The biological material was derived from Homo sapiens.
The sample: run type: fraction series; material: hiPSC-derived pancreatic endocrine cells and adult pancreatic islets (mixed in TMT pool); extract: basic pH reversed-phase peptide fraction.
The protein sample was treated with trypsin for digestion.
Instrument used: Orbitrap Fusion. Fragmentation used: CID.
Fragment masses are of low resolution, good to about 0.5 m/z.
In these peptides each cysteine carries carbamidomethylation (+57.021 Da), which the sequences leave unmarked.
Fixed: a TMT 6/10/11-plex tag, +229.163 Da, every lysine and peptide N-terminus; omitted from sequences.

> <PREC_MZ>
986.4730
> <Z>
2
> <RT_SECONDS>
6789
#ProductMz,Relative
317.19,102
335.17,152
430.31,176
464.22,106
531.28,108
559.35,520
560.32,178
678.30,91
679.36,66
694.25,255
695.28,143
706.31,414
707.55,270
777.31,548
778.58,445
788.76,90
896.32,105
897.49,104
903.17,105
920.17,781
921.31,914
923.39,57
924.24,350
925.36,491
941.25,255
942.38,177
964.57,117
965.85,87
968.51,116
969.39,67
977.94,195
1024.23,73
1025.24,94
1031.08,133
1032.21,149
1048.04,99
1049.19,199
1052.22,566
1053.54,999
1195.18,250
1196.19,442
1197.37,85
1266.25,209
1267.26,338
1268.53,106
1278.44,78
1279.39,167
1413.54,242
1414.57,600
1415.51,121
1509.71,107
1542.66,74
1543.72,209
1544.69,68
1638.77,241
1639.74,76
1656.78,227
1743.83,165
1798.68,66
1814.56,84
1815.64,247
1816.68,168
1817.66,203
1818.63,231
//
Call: SLEFAFQPETEECR
Assignment confidence: 99%
Formula: C83[13C]4H131N20[15N]O29S; Theoretical neutral mass: 1970.9247 Da; Error: +3.4 ppm; Bonds covered: 10 of 13; Protein: FRAS1-related extracellular matrix protein 2 (FREM2, Q5SZK8); Species: Homo sapiens; Residues whose order the peaks leave open: P8-E9, T10-E11, C13-R14
Peaks accounted for: 317.19: b1, 335.17: y2, 430.31: b2, 464.22: y3, 531.28: a3, 559.35: b3, 560.32: b3 13C, 678.30: a4, 694.25: y5, 695.28: y5 13C, 706.31: b4, 777.31: b5, 896.32: a6, 903.17: y7-NH3, 920.17: y7, 924.24: b6, 1024.23: a7, 1048.04: y8, 1052.22: b7, 1195.18: y9, 1266.25: y10, 1278.44: b9, 1413.54: y11, 1542.66: y12